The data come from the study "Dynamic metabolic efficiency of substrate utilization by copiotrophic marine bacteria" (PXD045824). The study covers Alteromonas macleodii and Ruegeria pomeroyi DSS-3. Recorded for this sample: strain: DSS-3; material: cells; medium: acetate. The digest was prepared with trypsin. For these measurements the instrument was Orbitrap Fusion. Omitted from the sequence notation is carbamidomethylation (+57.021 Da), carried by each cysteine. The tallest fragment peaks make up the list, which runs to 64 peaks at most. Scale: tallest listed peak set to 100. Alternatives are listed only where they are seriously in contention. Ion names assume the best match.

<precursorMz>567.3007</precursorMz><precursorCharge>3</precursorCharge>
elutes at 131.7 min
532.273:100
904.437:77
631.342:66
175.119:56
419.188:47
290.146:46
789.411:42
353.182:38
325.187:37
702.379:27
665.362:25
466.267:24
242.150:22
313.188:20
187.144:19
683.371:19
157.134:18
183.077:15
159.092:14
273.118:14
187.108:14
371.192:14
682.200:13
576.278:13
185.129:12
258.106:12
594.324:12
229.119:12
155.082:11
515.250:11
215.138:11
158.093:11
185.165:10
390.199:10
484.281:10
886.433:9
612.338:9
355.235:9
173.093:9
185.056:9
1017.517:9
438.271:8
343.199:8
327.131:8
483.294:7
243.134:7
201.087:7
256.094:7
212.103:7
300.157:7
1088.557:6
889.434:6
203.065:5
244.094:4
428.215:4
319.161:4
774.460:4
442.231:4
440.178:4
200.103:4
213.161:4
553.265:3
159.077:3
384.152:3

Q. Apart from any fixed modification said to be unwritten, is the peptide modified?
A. No, there is none to report.

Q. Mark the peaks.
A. 157.134 [internal AI-CO], 158.093 [y_1-NH3], 159.077 [internal SA], 173.093 [a_2], 175.119 [y_1], 183.077 [b_2-H2O], 185.056 [internal DS-H2O], 185.129 [internal AI], 185.165 [internal VL-CO], 200.103 [internal QA], 201.087 [b_2], 203.065 [internal DS], 213.161 [internal VL], 215.138 [internal LE-CO], 229.119 [internal ID], 242.150 [internal LQ], 243.134 [internal LE], 258.106 [b_3], 273.118 [y_2-NH3], 290.146 [y_2], 300.157 [internal AID], 313.188 [internal LQA], 343.199 [a_4], 353.182 [b_4-H2O], 355.235 [internal LLQ], 371.192 [b_4], 419.188 [y_3], 428.215 [internal QAID], 466.267 [b_5-H2O], 484.281 [b_5], 515.250 [y_4-NH3], 532.273 [y_4], 594.324 [b_6-H2O], 612.338 [b_6], 631.342 [y_5], 683.371 [b_7], 702.379 [y_6], 789.411 [y_7], 886.433 [y_8-H2O], 904.437 [y_8], 1017.517 [y_9], 1088.557 [y_10]

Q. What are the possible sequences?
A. EAGLLQAIDSAVLEDR
Certainty: almost certain, 99%

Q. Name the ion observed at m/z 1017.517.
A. At m/z 1017.517: y_9, corresponding to the last 9 residues (IDSAVLEDR), charge 1+.

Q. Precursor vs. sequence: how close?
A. Since the calculated m/z is 567.3002, the error works out to +0.8 ppm.